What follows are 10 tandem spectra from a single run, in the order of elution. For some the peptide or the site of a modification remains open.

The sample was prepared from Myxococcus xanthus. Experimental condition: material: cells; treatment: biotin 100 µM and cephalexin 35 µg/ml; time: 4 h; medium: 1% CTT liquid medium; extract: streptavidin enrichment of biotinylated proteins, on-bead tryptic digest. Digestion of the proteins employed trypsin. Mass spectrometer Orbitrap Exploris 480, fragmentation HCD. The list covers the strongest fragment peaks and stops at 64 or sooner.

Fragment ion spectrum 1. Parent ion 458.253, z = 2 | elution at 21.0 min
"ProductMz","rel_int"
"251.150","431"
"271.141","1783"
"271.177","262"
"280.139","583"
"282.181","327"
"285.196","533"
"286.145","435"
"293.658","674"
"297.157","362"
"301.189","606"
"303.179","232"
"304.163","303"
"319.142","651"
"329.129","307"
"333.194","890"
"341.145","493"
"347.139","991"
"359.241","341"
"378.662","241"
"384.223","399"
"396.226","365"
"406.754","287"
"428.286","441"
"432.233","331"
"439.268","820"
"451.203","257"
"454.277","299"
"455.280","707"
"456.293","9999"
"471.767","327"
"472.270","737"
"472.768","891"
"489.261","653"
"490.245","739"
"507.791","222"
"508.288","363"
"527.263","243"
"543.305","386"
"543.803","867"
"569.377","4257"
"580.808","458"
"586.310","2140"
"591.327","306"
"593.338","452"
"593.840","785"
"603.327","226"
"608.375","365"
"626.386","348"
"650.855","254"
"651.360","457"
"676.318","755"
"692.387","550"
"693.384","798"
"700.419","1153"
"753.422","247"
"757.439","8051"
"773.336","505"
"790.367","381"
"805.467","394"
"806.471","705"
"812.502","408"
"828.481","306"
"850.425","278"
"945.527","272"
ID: SAGMLPALR
Est. probability: 90%
Other possibilities: -
Elemental formula: C39H70N12O11S
Ion assignments: y2-NH3 271.177; internal LPA 282.181; y5^2+ 285.196; a4 319.142; b4-H2O 329.129; b4 347.139; y3 359.241; y4-NH3 439.268; y4 456.293; y5 569.377; y6 700.419; y7 757.439; y8 828.481

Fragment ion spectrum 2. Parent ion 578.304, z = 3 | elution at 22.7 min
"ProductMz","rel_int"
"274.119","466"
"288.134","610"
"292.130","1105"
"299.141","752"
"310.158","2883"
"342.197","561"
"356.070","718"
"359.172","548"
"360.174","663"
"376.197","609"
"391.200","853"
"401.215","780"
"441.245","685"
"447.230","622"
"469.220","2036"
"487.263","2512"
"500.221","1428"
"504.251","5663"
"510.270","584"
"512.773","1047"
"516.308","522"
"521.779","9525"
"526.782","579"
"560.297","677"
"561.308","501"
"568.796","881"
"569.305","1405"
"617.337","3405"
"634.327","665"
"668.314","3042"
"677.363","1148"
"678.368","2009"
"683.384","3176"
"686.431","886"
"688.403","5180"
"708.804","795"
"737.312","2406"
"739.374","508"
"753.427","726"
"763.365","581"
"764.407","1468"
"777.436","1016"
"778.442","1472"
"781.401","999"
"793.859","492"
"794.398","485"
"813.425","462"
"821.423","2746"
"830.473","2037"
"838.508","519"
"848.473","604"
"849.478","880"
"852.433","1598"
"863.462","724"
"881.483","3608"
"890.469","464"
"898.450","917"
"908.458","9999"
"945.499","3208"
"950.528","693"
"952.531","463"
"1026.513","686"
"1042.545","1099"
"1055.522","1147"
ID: HSGAFPALAPTPVPGASR
Est. probability: 75%
Other possibilities: something else [25%]
Ion assignments: b6^2+ 299.141; y7^2+ 342.197; b8^2+ 391.200; y9^2+ 441.245; y5 487.263; b5 500.221; y6-NH3 569.305; b7 668.314; y7 683.384; b8 781.401; b9 852.433; y9-H2O 863.462; y9 881.483; y10 952.531

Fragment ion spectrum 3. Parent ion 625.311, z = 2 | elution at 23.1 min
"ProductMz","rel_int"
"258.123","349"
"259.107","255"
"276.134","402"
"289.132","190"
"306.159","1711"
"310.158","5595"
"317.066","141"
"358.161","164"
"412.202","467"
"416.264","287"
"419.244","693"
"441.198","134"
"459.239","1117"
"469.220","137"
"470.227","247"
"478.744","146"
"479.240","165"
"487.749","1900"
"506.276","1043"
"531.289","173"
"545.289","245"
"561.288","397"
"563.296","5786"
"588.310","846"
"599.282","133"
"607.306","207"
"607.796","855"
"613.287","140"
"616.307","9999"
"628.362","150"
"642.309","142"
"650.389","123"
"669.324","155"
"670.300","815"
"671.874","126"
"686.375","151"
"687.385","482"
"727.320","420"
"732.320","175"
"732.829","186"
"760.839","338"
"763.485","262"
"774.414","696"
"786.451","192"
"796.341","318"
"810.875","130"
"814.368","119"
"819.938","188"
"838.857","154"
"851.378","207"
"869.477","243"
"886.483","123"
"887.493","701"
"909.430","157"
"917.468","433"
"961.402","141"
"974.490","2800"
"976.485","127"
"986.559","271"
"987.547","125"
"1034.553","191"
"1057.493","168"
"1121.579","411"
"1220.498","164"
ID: QFGK(bio)GSIMR
Est. probability: 90%
Other possibilities: -
Elemental formula: C54H88N16O14S2
Ion assignments: b2-H2O 258.123; b2-NH3 259.107; b2 276.134; y2-NH3 289.132; y2 306.159; internal GK(bio) 412.202; y3 419.244; y6^2+ 459.239; internal GK(bio)G 469.220; y7-H2O^2+ 478.744; y7-NH3^2+ 479.240; y7^2+ 487.749; y4 506.276; y5-H2O 545.289; y8^2+ 561.288; y5 563.296; parent-H2O^2+ 616.307; b4-H2O 669.324; b4-NH3 670.300; b5-NH3 727.320; y6 917.468; y7 974.490; b8-H2O 1057.493

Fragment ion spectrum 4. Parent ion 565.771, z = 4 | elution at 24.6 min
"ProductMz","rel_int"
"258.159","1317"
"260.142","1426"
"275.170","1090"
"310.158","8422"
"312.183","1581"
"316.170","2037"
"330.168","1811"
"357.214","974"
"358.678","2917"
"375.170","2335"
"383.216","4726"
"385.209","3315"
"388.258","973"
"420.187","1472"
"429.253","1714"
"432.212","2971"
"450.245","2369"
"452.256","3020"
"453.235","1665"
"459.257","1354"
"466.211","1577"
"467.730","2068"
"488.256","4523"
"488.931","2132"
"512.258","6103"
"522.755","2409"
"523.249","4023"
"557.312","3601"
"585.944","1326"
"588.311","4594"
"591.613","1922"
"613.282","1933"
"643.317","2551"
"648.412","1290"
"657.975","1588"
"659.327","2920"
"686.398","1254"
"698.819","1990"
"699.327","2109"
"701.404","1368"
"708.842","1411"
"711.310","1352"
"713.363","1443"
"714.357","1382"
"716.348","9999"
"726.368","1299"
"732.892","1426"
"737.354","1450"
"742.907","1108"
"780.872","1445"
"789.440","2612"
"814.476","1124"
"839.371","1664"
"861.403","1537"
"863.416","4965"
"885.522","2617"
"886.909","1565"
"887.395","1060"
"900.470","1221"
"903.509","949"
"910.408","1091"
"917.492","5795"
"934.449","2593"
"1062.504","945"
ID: MKDLPDSGK(bio)QAFGFEAHR
Est. probability: 90%
Other possibilities: -
Elemental formula: C99H150N28O29S2
Ion assignments: b2 260.142; y2 312.183; y5^2+ 330.168; internal KDL 357.214; y6^2+ 358.678; b3 375.170; y3 383.216; y7^2+ 432.212; y8^2+ 467.730; b4 488.256; y4 512.258; y9-H2O^2+ 522.755; y9-NH3^2+ 523.249; y14^3+ 591.613; y5 659.327; b11^2+ 699.327; y10^2+ 708.842; internal PDSGK(bio) 711.310; y6 716.348; y11^2+ 737.354; y12^2+ 780.872; internal PDSGK(bio)Q 839.371; y7 863.416; y14^2+ 886.909; y8 934.449; y9 1062.504

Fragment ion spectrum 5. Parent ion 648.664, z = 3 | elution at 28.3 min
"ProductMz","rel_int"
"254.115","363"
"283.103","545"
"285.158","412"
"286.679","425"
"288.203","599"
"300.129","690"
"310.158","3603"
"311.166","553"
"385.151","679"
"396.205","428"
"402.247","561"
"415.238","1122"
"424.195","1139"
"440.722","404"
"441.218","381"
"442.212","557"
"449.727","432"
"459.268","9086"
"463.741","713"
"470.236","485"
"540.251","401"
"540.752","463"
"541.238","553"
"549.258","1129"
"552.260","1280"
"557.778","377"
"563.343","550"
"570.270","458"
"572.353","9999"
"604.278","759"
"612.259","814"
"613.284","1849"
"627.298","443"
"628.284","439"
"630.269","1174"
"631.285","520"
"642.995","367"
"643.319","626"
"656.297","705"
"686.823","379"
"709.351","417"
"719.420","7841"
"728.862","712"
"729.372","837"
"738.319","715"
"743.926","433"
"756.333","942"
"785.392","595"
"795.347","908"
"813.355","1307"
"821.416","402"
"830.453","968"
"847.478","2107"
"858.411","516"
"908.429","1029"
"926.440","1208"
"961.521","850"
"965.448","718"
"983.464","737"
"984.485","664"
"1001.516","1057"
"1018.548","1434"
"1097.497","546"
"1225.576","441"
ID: GASK(bio)GEGLGNQFLGNIR
Est. probability: 85%
Other possibilities: something else [15%]
Elemental formula: C83H134N26O26S
Ion assignments: internal LGN 285.158; y5^2+ 286.679; y2 288.203; internal GNQ 300.129; y3 402.247; internal SK(bio) 442.212; y4 459.268; b10-H2O^2+ 540.251; b10-H2O^2+ iso1 540.752; b10^2+ 549.258; b4-H2O 552.260; b4 570.270; y5 572.353; b11-H2O^2+ 604.278; b11^2+ 613.284; b5 627.298; parent-NH3^3+ 642.995; b12^2+ 686.823; y6 719.420; b6-H2O 738.319; b6 756.333; b7-H2O 795.347; b7 813.355; y7-NH3 830.453; y7 847.478; b8-H2O 908.429; b8 926.440; y8 961.521; b9-H2O 965.448; b9 983.464; y9-NH3 1001.516; y9 1018.548; b10 1097.497; b11 1225.576

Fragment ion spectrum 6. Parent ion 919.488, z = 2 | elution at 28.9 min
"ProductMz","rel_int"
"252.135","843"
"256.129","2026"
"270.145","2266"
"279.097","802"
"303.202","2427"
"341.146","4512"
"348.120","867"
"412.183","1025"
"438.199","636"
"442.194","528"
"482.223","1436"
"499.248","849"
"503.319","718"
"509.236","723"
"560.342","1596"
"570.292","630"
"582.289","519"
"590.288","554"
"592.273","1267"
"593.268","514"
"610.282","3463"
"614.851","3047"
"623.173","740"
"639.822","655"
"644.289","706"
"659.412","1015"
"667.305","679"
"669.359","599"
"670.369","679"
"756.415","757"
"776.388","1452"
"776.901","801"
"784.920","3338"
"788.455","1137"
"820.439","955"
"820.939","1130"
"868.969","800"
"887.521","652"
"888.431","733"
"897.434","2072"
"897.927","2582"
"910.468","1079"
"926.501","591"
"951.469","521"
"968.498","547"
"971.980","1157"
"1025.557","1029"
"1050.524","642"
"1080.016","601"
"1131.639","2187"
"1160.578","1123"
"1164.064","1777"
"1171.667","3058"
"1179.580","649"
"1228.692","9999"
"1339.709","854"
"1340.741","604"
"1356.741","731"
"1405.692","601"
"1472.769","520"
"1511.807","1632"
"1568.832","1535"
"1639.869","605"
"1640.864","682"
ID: unidentified

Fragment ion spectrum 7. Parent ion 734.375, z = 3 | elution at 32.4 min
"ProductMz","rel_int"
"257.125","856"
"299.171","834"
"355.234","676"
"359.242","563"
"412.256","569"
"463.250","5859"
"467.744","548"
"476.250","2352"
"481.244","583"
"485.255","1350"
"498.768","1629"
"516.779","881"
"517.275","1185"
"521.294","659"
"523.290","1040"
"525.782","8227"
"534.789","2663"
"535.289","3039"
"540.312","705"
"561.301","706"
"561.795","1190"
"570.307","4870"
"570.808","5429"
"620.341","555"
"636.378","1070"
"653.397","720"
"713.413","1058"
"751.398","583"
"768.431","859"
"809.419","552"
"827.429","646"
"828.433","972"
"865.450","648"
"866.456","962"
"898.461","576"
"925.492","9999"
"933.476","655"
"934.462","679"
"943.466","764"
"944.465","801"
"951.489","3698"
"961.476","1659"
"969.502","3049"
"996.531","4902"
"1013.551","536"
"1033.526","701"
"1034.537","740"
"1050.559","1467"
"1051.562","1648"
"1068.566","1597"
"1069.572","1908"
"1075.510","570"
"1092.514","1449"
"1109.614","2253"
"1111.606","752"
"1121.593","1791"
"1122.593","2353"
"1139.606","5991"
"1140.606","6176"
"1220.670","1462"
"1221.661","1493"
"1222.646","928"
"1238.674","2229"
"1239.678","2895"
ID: GQATGLFSQAMIAPDK(bio)AIR
Est. probability: 40%
Other possibilities: something else [60%]
Ion assignments: b3 257.125; y3 359.242; y6^2+ 463.250; internal LFSQ 476.250; y7^2+ 498.768; y4 713.413; y5 828.433; y6 925.492; a10 933.476; b10-H2O 943.466; b10-H2O iso1 944.465; b10 961.476; y7 996.531; b11 1092.514; y8 1109.614; y9-H2O 1222.646

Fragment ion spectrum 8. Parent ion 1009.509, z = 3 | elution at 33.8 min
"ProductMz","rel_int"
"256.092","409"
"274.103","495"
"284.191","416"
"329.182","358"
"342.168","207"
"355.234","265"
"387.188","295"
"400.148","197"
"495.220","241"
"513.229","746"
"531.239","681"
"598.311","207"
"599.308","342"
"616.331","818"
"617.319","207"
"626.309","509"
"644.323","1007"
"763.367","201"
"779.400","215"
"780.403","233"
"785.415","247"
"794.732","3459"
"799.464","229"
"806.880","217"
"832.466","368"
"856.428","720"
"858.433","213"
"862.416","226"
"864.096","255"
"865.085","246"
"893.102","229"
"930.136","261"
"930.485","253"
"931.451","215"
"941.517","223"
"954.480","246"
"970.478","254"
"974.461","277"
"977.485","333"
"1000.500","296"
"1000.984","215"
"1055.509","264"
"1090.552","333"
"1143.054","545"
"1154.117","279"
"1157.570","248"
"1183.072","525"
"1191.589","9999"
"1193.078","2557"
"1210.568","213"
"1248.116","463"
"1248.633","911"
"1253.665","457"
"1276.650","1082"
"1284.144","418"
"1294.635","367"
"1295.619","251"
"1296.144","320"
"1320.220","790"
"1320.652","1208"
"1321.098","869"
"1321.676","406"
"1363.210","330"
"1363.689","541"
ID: ASDLSGLPPTFIDVGGAETFRDEAVAYAR as its M+1 isotope
Est. probability: 90%
Other possibilities: -
Elemental formula: C134H205N35O45
Ion assignments: b3-H2O 256.092; b3 274.103; b4 387.188; b6-H2O 513.229; b6 531.239; y10^2+ 599.308; a7 616.331; b7-H2O 626.309; b7 644.323; y7 779.400; y7 iso1 780.403; y15^2+ 806.880; y16^2+ 856.428; y18^2+ 970.478; y21^2+ 1143.054; y22-NH3^2+ 1183.072; y22^2+ 1191.589; y23^2+ 1248.116; y24^2+ 1276.650

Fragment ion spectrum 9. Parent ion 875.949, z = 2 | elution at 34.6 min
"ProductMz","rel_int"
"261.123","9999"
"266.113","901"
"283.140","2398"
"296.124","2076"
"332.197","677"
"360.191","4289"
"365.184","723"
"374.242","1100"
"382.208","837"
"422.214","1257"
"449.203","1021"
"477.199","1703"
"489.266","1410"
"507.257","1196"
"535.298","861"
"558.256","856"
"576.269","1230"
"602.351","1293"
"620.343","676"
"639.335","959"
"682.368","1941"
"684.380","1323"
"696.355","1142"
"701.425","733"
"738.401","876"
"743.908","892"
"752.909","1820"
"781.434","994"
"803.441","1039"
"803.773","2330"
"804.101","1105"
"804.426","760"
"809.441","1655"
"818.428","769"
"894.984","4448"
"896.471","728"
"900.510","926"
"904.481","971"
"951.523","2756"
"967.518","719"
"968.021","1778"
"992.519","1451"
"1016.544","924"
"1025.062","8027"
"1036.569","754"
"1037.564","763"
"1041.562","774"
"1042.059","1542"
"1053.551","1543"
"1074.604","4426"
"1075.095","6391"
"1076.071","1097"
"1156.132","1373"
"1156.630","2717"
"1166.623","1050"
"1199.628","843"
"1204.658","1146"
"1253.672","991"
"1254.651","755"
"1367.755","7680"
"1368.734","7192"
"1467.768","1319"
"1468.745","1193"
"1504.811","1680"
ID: NPAVDSLSDIVYSELK as its M+1 isotope
Est. probability: 90%
Other possibilities: -
Elemental formula: C77H124N18O28
Ion assignments: b3-NH3 266.113; b3 283.140; b4-NH3 365.184; b4 382.208; y5 639.335; y6 738.401; y15^2+ 818.428; y9 1053.551; y10 1166.623; y11 1253.672; y13 1467.768

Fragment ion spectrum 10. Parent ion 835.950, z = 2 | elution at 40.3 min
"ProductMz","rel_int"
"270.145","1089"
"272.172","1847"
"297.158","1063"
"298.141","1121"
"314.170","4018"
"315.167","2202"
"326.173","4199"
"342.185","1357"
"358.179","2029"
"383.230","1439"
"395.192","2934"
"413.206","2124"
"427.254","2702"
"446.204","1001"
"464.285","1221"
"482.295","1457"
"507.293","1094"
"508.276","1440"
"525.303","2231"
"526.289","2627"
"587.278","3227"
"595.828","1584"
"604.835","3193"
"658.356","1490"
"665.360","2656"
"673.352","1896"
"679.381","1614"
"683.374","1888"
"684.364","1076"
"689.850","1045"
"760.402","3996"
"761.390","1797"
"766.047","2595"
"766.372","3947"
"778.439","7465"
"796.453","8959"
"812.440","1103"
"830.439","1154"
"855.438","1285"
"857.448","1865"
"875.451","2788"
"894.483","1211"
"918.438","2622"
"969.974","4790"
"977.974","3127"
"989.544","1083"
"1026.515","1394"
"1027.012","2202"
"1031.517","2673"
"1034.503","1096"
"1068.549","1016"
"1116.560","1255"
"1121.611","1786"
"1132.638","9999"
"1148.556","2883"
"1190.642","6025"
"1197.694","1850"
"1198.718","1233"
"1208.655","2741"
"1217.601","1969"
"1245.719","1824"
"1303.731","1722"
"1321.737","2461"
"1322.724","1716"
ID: VAGSPIGTIPIDSLFSP
Est. probability: 90%
Other possibilities: -
Elemental formula: C77H123N17O24; Specificity: one end was not made by the enzyme
Ion assignments: b4-H2O 297.158; b4 315.167; internal PID 326.173; internal PIDS 413.206; internal PIGTI 482.295; b6-H2O 507.293; b6 525.303; internal PIDSL 526.289; b8-H2O 665.360; internal PIDSLF 673.352; b8 683.374; b9-H2O 778.439; b9 796.453; y8-H2O 857.448; y8 875.451; b12 1121.611; b13-H2O 1190.642; b13 1208.655; b14-H2O 1303.731; b14 1321.737